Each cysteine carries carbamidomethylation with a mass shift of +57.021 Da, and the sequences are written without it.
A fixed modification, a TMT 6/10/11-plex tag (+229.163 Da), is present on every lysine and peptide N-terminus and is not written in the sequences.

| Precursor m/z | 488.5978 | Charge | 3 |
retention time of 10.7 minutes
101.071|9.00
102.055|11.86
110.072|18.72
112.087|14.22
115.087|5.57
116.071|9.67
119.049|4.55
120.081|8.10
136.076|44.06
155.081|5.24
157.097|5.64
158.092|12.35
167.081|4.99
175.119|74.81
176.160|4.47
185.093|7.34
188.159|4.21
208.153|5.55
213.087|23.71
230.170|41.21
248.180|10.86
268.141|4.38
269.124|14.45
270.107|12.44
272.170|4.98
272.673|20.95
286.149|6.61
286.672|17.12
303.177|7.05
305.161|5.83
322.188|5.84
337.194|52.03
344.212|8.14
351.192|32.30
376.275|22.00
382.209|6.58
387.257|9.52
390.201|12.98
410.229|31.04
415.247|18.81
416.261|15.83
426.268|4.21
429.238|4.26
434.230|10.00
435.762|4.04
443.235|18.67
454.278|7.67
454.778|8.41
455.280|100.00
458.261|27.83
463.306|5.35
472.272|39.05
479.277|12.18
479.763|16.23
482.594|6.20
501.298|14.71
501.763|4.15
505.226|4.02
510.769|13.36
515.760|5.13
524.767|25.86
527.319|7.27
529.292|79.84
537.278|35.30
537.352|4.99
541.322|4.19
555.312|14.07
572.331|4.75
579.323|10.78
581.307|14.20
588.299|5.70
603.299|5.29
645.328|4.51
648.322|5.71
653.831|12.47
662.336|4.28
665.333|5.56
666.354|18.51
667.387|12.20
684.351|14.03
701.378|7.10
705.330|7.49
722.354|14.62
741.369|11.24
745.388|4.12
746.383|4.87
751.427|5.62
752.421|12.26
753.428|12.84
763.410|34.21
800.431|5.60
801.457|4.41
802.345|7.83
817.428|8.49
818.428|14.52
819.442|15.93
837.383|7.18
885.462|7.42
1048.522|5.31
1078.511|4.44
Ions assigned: [(101.071, "imm(Q)"), (102.055, "imm(E)"), (112.087, "imm(R-NH3)"), (136.076, "imm(Y)"), (158.092, "y1-NH3+"), (175.119, "y1+"), (230.170, "cleaved tag"), (286.149, "y2-NH3+"), (286.672, "b3++"), (303.177, "y2+"), (351.192, "b4++"), (382.209, "y6++"), (416.261, "y3+"), (426.268, "b2-NH3+"), (434.230, "b6-H2O++"), (443.235, "b6++"), (482.594, "parent-H2O+++"), (515.760, "b7-H2O++"), (524.767, "b7++"), (555.312, "b3-NH3+"), (572.331, "b3+"), (579.323, "y4+"), (581.307, "b8++"), (645.328, "b9++"), (666.354, "y5+"), (684.351, "b4-NH3+"), (701.378, "b4+"), (745.388, "y6-H2O+"), (746.383, "y6-NH3+"), (763.410, "y6+"), (885.462, "b6+"), (1048.522, "b7+"), (1078.511, "y9+")]
Candidate peptides:
1. RGEEPSYLQR, probability 0.99
Modified residues: only the fixed ones; Calculated mass: 1462.7731 Da; Precursor mass error: -1.1 ppm; Intensity explained: 36%; Bonds covered: 8 of 9; Protein match: Pleckstrin homology and RhoGEF domain containing G3 (PLEKHG3, A0A8V0ZJF4); Taxon: Gallus gallus; Residues whose order the peaks leave open: G2-E3

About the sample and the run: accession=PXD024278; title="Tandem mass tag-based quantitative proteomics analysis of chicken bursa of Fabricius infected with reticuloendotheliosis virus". Sampled organism(s): Gallus gallus. Recorded for this sample: strain: specific-pathogen-free chicken; material: bursa of Fabricius; fraction: 8. The proteins were cleaved with trypsin. Note that the data were acquired on Q Exactive Plus with HCD fragmentation.